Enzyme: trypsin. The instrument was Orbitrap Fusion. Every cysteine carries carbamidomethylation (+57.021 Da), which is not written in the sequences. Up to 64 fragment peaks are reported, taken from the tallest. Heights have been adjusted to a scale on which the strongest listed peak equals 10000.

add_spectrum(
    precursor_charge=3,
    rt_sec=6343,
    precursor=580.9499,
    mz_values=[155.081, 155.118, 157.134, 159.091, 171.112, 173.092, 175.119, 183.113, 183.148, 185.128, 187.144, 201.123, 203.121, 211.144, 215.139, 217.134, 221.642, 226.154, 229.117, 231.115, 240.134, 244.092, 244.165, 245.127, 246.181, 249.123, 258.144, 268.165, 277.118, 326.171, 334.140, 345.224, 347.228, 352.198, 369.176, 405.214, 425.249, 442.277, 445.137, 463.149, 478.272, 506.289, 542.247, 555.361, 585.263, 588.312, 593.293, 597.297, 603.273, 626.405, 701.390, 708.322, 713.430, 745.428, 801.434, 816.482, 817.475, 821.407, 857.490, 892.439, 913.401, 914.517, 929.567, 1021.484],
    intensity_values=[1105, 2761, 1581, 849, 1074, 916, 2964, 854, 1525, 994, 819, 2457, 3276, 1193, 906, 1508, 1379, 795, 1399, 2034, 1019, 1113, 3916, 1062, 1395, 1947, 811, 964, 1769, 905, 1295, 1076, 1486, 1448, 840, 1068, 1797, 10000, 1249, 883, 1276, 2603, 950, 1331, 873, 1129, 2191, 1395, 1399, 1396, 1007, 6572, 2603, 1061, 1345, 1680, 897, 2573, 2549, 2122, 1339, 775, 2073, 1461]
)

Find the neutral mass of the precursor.
The neutral mass is 1739.828 Da, from (m/z − 1.00728) × 3.

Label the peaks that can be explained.
246.18: y2 +VK | 347.23: y3 +T | 478.27: y4 +M | 593.29: y5 +D | 708.32: y6 +D | 821.41: y7 +L | 892.44: y8 +A | 1021.48: y9 +E | 277.12: b2 +FE | 334.14: b3 +G | 603.27: b6-H2O | 249.12: a2 | 240.13: int. GVT-H2O | 258.14: int. GVT | 463.15: int. DDMT

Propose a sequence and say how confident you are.
FEGVTSVEALDDMTVK (secure, 99%)
Probable co-eluting peptide: TIHWCGTGLSAIPGLR [z=3] - 175.12: y1 | 215.14: b2 | 345.22: y3 | 352.20: b3 | 442.28: y4 | 555.36: y5 | 713.43: y7 | 913.40: b8